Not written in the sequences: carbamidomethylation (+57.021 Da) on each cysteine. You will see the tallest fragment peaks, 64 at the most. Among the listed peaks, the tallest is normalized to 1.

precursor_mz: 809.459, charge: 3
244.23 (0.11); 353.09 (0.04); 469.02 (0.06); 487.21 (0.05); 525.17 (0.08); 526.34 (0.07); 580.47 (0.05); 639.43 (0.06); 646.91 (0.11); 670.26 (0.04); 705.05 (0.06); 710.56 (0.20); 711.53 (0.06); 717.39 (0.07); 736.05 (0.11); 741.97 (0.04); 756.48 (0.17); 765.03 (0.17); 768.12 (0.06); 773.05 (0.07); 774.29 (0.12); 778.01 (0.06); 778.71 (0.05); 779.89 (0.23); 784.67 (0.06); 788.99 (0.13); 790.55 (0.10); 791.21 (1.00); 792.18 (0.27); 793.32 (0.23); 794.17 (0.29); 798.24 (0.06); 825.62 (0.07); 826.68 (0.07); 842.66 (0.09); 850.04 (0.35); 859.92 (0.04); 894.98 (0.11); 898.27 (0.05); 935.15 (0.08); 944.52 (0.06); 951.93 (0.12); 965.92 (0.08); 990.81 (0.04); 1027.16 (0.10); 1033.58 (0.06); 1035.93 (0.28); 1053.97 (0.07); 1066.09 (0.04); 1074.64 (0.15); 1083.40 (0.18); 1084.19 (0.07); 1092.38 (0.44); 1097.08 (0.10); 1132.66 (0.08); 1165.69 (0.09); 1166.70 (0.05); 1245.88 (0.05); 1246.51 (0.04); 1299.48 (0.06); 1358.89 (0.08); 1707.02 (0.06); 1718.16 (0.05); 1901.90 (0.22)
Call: VLSQISFGSVLNISASLANPALPK - 0.90
Molecular formula: C110H184N28O33
Monoisotopic mass: 2425.3581 Da
Matched intensity: 34%
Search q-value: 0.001
Order not fixed by the main ion series: V1-G8, S9-V10, L11-N12, S14-L17, P20-A21, P23-K24
Ions assigned: 244.23 y2 | 525.17 y5 | 639.43 y6 | 705.05 y14^2 | 710.56 y7 | 711.53 y7 iso1 | 788.99 y16-H2O^2 | 798.24 y16^2 | 850.04 b17-H2O^2 | 894.98 b18^2 | 951.93 b19^2 | 1035.93 b21^2 | 1083.40 b22-H2O^2 | 1092.38 b22^2 | 1245.88 b12 | 1358.89 b13 | 1901.90 b19

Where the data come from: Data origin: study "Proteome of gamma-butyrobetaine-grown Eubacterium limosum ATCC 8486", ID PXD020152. The sample derives from Eubacterium limosum. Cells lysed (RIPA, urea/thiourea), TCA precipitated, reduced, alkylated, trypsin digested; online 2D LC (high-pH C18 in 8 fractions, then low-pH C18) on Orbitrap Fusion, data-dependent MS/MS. Sample conditions: strain: ATCC 8486; genome: CP019962.1; material: cells; treatment: gamma-butyrobetaine as growth substrate; dose: 50 mM; medium: defined anaerobic low salt medium. The digest was prepared with trypsin. Run on Orbitrap Fusion. Expect fragment mass errors of up to 0.5 m/z.